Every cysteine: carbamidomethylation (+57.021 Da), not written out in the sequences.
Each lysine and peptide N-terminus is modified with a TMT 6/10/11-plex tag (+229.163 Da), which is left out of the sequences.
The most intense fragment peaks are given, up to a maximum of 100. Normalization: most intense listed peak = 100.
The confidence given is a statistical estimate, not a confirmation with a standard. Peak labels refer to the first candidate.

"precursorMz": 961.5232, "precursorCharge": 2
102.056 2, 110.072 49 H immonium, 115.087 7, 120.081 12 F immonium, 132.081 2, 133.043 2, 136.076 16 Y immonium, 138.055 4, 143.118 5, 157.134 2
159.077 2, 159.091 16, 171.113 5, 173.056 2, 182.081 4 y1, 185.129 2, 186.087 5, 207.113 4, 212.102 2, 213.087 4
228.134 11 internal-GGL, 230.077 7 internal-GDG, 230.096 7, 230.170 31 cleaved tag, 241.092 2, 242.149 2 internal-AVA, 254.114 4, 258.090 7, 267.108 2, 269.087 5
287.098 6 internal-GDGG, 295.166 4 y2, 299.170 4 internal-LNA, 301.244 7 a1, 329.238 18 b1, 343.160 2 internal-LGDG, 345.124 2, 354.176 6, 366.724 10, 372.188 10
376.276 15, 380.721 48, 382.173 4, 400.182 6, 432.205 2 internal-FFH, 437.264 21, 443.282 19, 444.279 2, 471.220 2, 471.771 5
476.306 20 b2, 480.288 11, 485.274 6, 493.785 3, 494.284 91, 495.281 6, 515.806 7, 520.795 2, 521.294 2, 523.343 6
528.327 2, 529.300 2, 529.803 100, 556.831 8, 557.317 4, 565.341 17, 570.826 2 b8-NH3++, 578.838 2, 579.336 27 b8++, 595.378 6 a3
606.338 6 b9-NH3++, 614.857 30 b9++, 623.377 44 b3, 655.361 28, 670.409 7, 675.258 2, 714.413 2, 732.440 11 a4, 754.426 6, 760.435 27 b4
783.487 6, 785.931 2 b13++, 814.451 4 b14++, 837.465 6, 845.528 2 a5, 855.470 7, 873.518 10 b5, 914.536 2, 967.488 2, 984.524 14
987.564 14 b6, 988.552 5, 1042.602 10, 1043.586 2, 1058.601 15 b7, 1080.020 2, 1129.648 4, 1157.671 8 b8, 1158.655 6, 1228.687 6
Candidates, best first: {"VFFHLNAVALGDGGLY": "99%"}
Modified residues: only the fixed ones
Formula: C89[13C]4H137N20[15N]O23
Calculated mass: 1921.0301 Da
Mass error: +0.9 ppm
Backbone bonds with an ion: 12 of 15
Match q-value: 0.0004
Species: Felis catus
Neutral mass: 1921.032 Da
Order taken from the database: L10-G13

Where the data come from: Species sampled: Felis catus. The sample: material: serum. The sample was digested using trypsin. The data come from Q Exactive.